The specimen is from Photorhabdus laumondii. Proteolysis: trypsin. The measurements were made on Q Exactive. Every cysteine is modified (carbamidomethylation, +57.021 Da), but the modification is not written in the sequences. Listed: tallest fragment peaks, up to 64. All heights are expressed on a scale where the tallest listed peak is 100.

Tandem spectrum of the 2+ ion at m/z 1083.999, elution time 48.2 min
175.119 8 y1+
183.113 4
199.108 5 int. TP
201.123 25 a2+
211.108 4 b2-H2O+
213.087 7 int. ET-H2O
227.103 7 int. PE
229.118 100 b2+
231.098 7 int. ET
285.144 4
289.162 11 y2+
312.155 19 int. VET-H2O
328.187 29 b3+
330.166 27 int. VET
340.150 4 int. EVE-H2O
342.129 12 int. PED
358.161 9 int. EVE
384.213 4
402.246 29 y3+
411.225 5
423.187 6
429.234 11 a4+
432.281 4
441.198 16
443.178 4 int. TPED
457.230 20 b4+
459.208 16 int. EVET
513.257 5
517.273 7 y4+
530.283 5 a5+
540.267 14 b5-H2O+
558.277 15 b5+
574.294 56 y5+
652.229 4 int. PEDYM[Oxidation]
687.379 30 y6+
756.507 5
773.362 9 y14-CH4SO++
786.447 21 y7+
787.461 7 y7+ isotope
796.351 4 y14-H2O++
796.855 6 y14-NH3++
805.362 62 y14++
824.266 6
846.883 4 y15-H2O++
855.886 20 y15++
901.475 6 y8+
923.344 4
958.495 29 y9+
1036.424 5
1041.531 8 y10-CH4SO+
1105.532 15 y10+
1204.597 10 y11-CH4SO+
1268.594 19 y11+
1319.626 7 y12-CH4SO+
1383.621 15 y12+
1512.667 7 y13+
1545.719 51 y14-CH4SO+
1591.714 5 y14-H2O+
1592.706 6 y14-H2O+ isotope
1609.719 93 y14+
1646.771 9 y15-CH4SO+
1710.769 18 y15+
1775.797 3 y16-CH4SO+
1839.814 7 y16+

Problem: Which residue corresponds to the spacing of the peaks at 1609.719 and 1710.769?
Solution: Taking the difference yields 101.050, in agreement with threonine (T), residue mass 101.048.

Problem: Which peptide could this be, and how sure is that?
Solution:
#1 VEVETPEDYM[Oxidation]GDVIGDLNR: secure, 99%

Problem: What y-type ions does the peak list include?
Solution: y1, y2, y3, y4, y5, y6, y7, y8, y9, y10, y11, y12, y13, y14, y15 and y16.

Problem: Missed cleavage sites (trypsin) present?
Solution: No missed cleavages.

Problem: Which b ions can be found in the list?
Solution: b2, b3, b4 and b5.